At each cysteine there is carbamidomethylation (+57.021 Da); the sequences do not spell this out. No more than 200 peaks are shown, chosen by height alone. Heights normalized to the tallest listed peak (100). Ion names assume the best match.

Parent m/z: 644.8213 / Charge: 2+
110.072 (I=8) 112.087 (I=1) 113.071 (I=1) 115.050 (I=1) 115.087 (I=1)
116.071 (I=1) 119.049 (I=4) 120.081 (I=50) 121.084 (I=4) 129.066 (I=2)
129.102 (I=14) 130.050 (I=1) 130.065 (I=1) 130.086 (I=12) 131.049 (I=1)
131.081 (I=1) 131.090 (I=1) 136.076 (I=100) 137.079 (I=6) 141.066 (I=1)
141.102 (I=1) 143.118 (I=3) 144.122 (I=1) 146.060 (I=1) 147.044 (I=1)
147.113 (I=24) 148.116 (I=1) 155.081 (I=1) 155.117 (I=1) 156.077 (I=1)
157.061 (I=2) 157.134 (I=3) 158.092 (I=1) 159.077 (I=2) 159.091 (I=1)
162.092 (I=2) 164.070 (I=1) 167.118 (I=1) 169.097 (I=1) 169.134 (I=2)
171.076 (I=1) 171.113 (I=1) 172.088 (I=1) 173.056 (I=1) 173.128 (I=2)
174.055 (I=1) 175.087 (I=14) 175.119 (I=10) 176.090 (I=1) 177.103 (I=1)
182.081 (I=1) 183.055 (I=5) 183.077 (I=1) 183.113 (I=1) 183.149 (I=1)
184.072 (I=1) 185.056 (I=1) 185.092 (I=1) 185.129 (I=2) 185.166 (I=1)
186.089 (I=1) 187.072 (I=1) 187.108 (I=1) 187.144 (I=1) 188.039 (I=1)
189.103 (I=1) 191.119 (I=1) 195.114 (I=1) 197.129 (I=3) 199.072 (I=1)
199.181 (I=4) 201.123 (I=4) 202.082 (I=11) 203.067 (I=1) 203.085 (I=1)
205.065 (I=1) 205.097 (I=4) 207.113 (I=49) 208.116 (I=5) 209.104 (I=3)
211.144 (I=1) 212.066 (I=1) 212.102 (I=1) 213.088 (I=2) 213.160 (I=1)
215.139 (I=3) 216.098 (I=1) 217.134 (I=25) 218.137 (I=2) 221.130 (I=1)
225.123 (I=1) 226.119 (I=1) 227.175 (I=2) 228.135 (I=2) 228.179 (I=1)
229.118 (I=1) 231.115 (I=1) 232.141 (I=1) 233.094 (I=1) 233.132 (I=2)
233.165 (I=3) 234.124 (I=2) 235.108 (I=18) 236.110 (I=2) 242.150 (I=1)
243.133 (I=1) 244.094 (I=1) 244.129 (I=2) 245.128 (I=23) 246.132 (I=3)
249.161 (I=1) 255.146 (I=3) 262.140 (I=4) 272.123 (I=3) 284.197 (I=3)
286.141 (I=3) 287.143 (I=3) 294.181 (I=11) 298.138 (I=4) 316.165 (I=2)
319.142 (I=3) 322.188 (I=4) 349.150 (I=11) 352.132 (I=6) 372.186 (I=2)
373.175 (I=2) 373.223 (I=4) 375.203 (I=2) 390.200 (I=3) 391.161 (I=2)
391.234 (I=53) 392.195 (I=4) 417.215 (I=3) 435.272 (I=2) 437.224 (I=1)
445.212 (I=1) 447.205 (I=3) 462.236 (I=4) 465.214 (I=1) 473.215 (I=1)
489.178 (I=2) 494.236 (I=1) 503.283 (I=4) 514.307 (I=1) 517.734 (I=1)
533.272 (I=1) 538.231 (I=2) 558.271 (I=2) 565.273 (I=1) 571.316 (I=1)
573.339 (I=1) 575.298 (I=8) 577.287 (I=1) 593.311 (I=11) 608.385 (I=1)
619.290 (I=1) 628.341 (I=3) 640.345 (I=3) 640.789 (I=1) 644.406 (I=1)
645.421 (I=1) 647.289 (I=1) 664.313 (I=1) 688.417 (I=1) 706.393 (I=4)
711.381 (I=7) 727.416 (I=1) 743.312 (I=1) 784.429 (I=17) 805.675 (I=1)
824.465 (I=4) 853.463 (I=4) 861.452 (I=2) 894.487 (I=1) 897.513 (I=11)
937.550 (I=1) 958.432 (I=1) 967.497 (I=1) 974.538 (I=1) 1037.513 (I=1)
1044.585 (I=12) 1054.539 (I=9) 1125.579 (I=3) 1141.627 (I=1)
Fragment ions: Imm-F 120.081, Imm-F M+1 121.084, y1-H2O 129.102, y1-NH3 130.086, internal-AS-CO 131.081, y1-NH3 M+1 131.090, Imm-Y 136.076, Imm-Y M+1 137.079, internal-AS-H2O 141.066, y1 147.113, y1 M+1 148.116, internal-AS 159.077, Imm-W 159.091, internal-SN-H2O 184.072, internal-SN 202.082, internal-SN M+1 203.085, a2 207.113, a2 M+1 208.116, internal-PF-CO 217.134, internal-PF-CO M+1 218.137, b2 235.108, b2 M+1 236.110, internal-PF 245.128, internal-PF M+1 246.132, y2 294.181, internal-LW[+15.9949] 316.165, internal-SNF 349.150, y3-H2O 373.223, internal-NFL 375.203, y3 391.234, internal-W[+15.9949]PF 447.205, internal-SNFL 462.236, y4-H2O 575.298, y4 593.311, y5 706.393, y6 853.463, y7 967.497, y8-NH3 1037.513, y8 1054.539, y9 1125.579
Proposed sequence: YASNFLW[+15.9949]PFK
Match confidence: high
Mods: oxidation on W7
Theoretical neutral mass: 1287.6288 Da
Mass error: -0.6 ppm
Bond coverage: 9 of 9
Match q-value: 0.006
Precursor neutral mass: 1287.628 Da
Order not fixed by the main ion series: none

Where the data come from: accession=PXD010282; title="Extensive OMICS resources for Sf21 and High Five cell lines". The study covers Spodoptera frugiperda and Trichoplusia ni. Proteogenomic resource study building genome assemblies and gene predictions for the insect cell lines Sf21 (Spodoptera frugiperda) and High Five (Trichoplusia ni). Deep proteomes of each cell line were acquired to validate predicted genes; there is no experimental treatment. Conditions of this sample: strain: Sf21; material: cells; extract: tryptic peptides, high pH reversed-phase prefractionated; method: MaxQuant Andromeda peak list, HCD FTMS. Digest: trypsin. Peaks come from MaxQuant's processed lists, in which most multiply charged fragments are given as 1+.